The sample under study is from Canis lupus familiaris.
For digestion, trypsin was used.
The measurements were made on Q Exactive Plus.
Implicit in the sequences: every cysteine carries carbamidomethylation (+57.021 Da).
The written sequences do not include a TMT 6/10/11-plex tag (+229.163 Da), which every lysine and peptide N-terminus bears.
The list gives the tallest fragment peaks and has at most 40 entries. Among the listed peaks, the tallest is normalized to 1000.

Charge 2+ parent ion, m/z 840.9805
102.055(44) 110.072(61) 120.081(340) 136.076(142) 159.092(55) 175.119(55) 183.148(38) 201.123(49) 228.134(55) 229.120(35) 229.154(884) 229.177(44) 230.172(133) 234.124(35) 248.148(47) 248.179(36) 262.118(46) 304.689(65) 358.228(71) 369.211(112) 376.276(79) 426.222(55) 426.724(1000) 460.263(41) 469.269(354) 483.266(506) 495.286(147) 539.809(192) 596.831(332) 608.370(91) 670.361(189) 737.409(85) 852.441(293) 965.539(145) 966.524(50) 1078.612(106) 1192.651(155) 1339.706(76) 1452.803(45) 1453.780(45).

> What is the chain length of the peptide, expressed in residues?
Residue count: 12.

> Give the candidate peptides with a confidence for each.
QHLEDILNFLPL - firm, 99%

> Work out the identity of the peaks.
229.154,y2
358.228,b1
495.286,b2
608.370,b3
737.409,b4
852.441,b5
483.266,b6^2
1078.612,b7
539.809,b7^2
1192.651,b8
596.831,b8^2
1339.706,b9
670.361,b9^2
1452.803,b10
201.123,int. DI-CO
228.134,int. LN
229.120,int. DI
234.124,int. NF-CO
262.118,int. NF
102.055,imm E
110.072,imm H
120.081,imm F
230.172,cleaved tag

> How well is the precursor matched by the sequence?
+0.9 ppm, based on a calculated m/z of 840.9798.

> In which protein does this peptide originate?
Complement C2 (C2, A0A8I3NQQ5), residues 773 to 784.

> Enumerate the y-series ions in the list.
y2.